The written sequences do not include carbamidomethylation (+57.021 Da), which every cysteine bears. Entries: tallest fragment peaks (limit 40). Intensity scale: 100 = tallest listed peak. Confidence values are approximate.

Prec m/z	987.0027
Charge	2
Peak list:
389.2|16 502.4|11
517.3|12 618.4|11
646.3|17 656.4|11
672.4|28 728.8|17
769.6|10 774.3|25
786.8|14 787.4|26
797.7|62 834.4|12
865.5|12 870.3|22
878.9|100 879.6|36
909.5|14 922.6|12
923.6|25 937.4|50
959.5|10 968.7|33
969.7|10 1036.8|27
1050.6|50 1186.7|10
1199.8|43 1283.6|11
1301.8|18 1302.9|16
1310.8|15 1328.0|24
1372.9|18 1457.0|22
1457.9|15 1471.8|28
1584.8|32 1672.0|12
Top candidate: SEYHEQYLK(+8.01)DAVLSFK(+8.01)
Certainty: firm, 99%
Modifications: a heavy SILAC label on K9 and a heavy SILAC label on K16
Molecular formula: C78[13C]12H133N17[15N]4O28
Intensity explained: 80%
Measured neutral mass: 1971.991 Da
Residues whose order the peaks leave open: S1-E2, F15-K16
Marked peaks: y3 389.2, y4 502.4, b4 517.3, a5 618.4, b5 646.3, y6 672.4, y7-H2O 769.6, b6 774.3, y7 787.4, y13^2 797.7, y14^2 878.9, a7 909.5, y8 923.6, b7 937.4, y9 1036.8, b8 1050.6, b9 1186.7, y10 1199.8, b10-H2O 1283.6, b10 1301.8, b10 M+1 1302.9, y11-NH3 1310.8, y11 1328.0, b11 1372.9, y12 1457.0, y12 M+1 1457.9, b12 1471.8, b13 1584.8, b14 1672.0

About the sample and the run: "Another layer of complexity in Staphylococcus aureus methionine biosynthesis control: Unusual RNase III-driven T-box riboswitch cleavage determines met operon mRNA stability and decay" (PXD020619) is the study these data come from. Sample: Staphylococcus aureus subsp. aureus str. Newman. Sample details: strain: Newman; material: cells; medium: chemically defined medium without methionine; treatment: methionine addition after methionine deprivation; dose: 10 mM methionine. Peptides were generated by digestion with trypsin. Fragment tolerance: 0.5 m/z.